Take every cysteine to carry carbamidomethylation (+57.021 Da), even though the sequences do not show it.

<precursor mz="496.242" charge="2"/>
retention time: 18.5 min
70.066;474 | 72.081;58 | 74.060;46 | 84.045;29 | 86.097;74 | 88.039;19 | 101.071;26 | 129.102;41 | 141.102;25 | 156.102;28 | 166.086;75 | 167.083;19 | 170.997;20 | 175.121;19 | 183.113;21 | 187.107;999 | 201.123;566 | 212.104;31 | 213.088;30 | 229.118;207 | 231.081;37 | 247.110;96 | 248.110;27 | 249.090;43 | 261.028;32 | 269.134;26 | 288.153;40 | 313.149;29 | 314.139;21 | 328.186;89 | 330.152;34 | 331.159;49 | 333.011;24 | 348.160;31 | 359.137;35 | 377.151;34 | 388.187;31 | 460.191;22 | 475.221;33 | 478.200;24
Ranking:
  DIVM[Oxidation]TQTAP, probability 98%
Mods: oxidation on M4
Formula: C41H70N10O16S
Calculated monoisotopic mass: 990.4692 Da
Share of listed intensity explained: 83%
Precursor neutral mass: 990.469 Da
Fragment annotation:
70.066;474 = Imm-P | 72.081;58 = Imm-V | 74.060;46 = Imm-T | 84.045;29 = Imm-Q-NH3 | 86.097;74 = Imm-L/I | 88.039;19 = a1 | 101.071;26 = Imm-Q | 129.102;41 = ? | 141.102;25 = ? | 156.102;28 = ? | 166.086;75 = ? | 167.083;19 = ? | 170.997;20 = ? | 175.121;19 = ? | 183.113;21 = ? | 187.107;999 = y2 | 201.123;566 = a2 | 212.104;31 = ? | 213.088;30 = ? | 229.118;207 = b2 | 231.081;37 = int. M[Oxidation]T-H2O | 247.110;96 = int. VM[Oxidation] | 248.110;27 = ? | 249.090;43 = int. M[Oxidation]T | 261.028;32 = ? | 269.134;26 = ? | 288.153;40 = y3 | 313.149;29 = int. TQT-H2O | 314.139;21 = ? | 328.186;89 = b3 | 330.152;34 = ? | 331.159;49 = int. TQT | 333.011;24 = ? | 348.160;31 = int. VM[Oxidation]T | 359.137;35 = ? | 377.151;34 = ? | 388.187;31 = ? | 460.191;22 = ? | 475.221;33 = b4 | 478.200;24 = ?

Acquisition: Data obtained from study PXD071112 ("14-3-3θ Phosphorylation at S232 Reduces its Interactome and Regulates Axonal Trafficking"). The analysed material came from Mus musculus. The sample: material: cerebral cortex; genotype: Cre control; sex: male; time: 3 months of age; extract: anti-14-3-3θ immunoprecipitation. Protein cleavage by trypsin. MS2 spectra: HCD, acquired on LTQ Orbitrap Velos.